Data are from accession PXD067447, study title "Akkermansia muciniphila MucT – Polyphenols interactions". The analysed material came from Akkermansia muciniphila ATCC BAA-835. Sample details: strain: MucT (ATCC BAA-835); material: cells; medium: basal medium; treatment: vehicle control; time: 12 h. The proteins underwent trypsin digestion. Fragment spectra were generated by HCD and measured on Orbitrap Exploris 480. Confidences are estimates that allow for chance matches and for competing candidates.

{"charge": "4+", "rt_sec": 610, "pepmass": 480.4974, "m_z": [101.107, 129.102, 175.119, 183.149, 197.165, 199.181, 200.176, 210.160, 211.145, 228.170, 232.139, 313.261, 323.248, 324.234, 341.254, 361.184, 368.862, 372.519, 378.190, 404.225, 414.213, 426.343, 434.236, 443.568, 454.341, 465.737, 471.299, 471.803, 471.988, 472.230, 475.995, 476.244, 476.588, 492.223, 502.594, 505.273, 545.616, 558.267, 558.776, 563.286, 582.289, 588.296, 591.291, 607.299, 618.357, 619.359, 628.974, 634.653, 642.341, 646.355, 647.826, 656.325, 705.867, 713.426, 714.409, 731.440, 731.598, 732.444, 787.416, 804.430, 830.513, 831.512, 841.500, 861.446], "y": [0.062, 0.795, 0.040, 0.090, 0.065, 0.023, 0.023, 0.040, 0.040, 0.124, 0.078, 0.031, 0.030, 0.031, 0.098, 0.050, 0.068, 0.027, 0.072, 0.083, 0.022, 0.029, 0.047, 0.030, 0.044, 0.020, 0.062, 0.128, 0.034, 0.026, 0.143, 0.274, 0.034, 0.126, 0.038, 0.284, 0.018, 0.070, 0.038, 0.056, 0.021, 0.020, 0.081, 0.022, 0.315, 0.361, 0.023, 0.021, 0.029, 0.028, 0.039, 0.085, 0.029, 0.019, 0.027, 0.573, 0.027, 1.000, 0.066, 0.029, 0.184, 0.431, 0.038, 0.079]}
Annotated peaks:
175.12	y1+ +R
232.14	y2+ +G
361.18	y3+ +E
492.22	y4+ +M
591.29	y5+ +V
787.42	y7+ +PV
502.59	y12+++
545.62	y13+++ +E
414.21	b3+ +QRE
378.19	b8+++
443.57	b10+++ +PV
476.59	b11+++ +V
563.29	b13+++ +ME
582.29	b14+++ +G
558.27	b8-NH3++
656.33	b10-NH3++
705.87	b11-NH3++
476.00	prec-H2O++++
476.24	prec-NH3++++
Candidates:
- QREYNRREPVVMEGR | high, 99%
Modified residues: none
Calculated mass: 1917.9592 Da
Error: +0.7 ppm
Matched intensity: 19%
Cleavages seen: 8 of 14
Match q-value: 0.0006
Precursor neutral mass: 1917.960 Da
Order not shown by the fragments: Q1-R2, Y4-E8, P9-V10
Likely co-fragmented peptide: KVIITTAGR (2+, m/z 479.81): b2+ 228.17, b3+ 341.25, y4+ 404.23, b4+ 454.34, y5+ 505.27, y6+ 618.36, y7+ 731.44, y8+ 830.51